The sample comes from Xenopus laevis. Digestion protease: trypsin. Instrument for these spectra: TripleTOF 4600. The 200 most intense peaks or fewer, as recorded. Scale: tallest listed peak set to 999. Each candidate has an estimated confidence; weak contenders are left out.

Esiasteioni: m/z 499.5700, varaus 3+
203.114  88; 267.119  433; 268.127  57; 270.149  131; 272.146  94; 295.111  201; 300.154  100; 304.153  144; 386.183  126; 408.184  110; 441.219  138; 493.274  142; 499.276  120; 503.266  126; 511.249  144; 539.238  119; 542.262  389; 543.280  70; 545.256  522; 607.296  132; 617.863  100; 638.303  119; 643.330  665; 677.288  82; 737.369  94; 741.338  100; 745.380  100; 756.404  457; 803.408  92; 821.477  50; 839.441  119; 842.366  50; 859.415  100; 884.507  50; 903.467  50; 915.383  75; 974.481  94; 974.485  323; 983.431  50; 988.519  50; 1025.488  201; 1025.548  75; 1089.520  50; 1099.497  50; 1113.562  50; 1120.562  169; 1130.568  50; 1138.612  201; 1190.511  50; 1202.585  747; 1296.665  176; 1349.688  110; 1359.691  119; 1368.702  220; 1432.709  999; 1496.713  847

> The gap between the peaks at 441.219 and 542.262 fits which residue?
The gap amounts to 101.043; the matching residue is threonine (T) at residue mass 101.048.

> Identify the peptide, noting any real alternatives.
M[Oxidation]FLDAM[Oxidation]LTTHER (0.99)

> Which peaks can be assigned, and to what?
mz,ion
441.219,y3+
542.262,y4+
643.330,y5+
756.404,y6+
974.481,y8+
1089.520,y9+
545.256,y9++
1202.585,y10+
295.111,b2+
839.441,y7-CH4SO+
267.119,a2+
300.154,int. LDA

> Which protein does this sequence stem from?
Large ribosomal subunit protein mL48 (mrpl48.S, Q5XG52), residues 139 to 150; it is shared, with other genes numbering 1.

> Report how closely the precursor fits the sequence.
The error is +5.5 ppm, given a calculated m/z of 499.5673.

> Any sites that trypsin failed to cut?
No site was missed.